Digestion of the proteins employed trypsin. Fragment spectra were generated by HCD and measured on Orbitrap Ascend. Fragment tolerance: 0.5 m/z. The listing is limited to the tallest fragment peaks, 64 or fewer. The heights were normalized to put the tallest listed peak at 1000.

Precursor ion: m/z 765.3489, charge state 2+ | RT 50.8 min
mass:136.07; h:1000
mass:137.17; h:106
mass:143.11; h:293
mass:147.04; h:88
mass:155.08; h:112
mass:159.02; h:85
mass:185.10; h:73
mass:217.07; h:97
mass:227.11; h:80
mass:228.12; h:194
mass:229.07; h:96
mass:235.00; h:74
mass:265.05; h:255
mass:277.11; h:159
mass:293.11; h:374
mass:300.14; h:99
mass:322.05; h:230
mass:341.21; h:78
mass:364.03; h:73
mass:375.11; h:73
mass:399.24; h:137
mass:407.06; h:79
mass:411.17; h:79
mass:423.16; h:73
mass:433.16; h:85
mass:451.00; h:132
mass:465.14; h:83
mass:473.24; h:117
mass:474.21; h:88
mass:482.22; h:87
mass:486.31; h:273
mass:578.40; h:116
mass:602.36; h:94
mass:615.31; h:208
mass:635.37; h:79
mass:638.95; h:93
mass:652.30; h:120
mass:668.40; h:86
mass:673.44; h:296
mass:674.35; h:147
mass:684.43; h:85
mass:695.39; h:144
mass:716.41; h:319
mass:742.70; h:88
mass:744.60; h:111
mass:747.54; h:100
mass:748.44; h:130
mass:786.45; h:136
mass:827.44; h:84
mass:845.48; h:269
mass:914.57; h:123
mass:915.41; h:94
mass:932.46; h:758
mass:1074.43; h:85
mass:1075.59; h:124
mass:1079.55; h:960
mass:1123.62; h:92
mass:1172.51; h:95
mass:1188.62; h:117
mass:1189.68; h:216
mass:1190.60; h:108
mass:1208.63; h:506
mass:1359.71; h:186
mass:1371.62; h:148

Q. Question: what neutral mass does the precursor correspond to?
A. Neutral mass: 1528.683 Da; formula: (m/z − 1.00728) × 2.

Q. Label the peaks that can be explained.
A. 136.07: Imm-Y, 155.08: y1, 159.02: b2, 322.05: b3, 399.24: y3, 423.16: a4, 433.16: b4-H2O, 486.31: y4, 615.31: y5, 716.41: y6, 827.44: y7-H2O, 845.48: y7, 932.46: y8, 1079.55: y9, 1208.63: y10, 1371.62: y11

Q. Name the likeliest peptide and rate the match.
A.
  SAYEFSETESMLK(+8.01) (confident, 99%)